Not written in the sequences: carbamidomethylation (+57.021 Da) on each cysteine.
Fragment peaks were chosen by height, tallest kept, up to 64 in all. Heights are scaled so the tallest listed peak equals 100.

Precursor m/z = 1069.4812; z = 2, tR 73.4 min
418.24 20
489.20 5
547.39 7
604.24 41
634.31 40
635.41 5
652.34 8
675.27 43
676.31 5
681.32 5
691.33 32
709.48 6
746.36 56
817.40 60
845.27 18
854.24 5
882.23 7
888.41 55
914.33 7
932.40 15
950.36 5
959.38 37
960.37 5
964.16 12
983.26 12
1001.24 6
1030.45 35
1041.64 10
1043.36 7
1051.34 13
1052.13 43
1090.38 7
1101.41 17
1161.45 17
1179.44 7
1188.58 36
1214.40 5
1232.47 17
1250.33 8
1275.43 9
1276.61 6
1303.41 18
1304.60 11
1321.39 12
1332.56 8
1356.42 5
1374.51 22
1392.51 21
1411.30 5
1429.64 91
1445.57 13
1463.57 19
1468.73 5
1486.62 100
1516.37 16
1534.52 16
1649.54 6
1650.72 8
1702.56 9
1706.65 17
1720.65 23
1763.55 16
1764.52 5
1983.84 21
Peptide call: unassigned
Neutral mass: 2136.948 Da

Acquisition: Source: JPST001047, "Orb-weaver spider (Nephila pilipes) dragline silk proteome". Source organism: Nephila pilipes. Conditions of this sample: material: dragline silk. The protein sample was treated with trypsin for digestion. MS/MS acquired on LTQ Orbitrap. The fragment scans are low resolution (about ±0.5 m/z).